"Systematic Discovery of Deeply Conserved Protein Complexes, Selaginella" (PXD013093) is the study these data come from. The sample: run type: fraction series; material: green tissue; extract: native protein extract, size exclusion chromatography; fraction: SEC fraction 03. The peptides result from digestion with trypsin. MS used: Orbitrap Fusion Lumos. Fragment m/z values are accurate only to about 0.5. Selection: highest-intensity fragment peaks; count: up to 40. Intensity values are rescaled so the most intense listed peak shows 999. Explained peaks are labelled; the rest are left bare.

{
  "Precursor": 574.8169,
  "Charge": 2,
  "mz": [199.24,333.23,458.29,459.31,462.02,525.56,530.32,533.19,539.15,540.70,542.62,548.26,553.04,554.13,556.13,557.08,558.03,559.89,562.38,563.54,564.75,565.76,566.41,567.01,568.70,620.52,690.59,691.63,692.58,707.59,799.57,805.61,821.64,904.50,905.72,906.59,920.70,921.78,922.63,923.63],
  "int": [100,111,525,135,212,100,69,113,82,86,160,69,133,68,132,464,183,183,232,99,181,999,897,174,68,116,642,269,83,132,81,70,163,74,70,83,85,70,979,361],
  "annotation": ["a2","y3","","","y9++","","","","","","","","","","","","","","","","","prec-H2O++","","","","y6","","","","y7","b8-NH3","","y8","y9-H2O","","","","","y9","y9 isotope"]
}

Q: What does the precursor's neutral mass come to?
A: 1147.619 Da, calculated as (m/z − 1.00728) × 2.

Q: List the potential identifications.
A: IITNSSTVTGR
Match confidence: 99%

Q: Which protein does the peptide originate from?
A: Coatomer subunit gamma (SELMODRAFT_185391, D8T4Q4), residues 280 to 290; the same sequence is also encoded elsewhere (other genes: 1).

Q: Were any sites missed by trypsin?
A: Zero missed sites.

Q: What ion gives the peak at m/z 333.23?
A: The peak at m/z 333.23 comes from y3, that is, the last 3 residues (TGR), charge 1+.